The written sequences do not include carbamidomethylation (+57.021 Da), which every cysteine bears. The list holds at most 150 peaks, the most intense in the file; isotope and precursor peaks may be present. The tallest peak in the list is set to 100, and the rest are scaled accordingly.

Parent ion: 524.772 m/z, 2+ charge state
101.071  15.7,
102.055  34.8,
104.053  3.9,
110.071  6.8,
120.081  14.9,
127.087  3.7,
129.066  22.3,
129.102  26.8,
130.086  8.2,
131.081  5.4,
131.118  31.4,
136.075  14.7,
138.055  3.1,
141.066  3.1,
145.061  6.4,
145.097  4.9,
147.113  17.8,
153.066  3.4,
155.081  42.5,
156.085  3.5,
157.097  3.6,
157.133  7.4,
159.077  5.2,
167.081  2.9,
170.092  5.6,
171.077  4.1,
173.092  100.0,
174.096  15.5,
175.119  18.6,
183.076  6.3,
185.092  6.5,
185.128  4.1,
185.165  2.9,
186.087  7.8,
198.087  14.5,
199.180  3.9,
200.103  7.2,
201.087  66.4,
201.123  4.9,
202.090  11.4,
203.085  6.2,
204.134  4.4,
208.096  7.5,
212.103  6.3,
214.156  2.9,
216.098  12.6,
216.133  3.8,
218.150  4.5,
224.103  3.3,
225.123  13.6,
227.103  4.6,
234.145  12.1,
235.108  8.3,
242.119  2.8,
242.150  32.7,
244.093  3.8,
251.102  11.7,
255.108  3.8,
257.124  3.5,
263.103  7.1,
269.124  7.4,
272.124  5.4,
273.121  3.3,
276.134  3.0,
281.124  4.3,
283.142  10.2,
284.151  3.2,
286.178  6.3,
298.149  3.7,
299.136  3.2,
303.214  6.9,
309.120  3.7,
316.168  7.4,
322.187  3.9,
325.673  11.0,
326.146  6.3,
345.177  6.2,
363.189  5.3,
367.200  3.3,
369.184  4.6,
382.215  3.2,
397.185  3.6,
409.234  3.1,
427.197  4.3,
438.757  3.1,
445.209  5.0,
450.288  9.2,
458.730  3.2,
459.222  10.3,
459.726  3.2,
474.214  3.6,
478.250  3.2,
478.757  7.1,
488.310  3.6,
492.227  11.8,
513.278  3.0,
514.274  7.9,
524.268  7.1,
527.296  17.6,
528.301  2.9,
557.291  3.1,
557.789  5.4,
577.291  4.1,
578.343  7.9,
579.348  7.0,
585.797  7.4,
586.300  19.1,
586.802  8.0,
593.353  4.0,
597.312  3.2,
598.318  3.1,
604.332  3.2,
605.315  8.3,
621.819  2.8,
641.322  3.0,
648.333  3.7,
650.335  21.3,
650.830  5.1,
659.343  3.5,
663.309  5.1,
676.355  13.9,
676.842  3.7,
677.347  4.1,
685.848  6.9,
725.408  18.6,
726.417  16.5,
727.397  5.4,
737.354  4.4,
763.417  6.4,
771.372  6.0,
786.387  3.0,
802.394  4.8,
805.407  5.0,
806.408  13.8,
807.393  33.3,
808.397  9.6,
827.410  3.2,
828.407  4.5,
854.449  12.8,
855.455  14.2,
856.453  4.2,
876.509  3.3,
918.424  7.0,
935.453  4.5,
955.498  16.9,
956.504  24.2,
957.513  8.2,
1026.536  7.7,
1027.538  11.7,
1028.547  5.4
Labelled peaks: 147.113 -> y1; 234.145 -> y2; 363.189 -> y3; 492.227 -> y4; 605.315 -> y5; 676.355 -> y6; 807.393 -> y7; 935.453 -> y8; 242.150 -> b2; 129.102 -> y1-H2O; 130.086 -> y1-NH3; 216.133 -> y2-H2O; 345.177 -> y3-H2O; 918.424 -> y8-NH3; 459.222 -> y8-H2O²⁺; 225.123 -> b2-NH3; 427.197 -> b4-NH3; 214.156 -> a2; 101.071 -> imm(Q); 102.055 -> imm(E); 104.053 -> imm(M); 459.726 -> y8-H2O²⁺+i; 808.397 -> y7+i
Interpretation: LQMAIEESK
Assignment confidence: high
Close rivals: none in contention
Modifications: none | Calculated monoisotopic mass: 1047.5270 Da | Intensity explained: 21% | Bonds covered: 8 of 8 | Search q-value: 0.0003 | Measured neutral mass: 1047.529 Da | Order not shown by the fragments: none

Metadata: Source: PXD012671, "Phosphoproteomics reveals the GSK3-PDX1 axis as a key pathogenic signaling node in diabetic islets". Species in the dataset: Homo sapiens and Mus musculus. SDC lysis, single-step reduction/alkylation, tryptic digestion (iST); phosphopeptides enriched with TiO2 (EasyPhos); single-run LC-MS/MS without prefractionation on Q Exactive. The sample: material: pancreatic islets. Protein cleavage by trypsin. The measurements used Q Exactive as the mass spectrometer and HCD for fragmentation.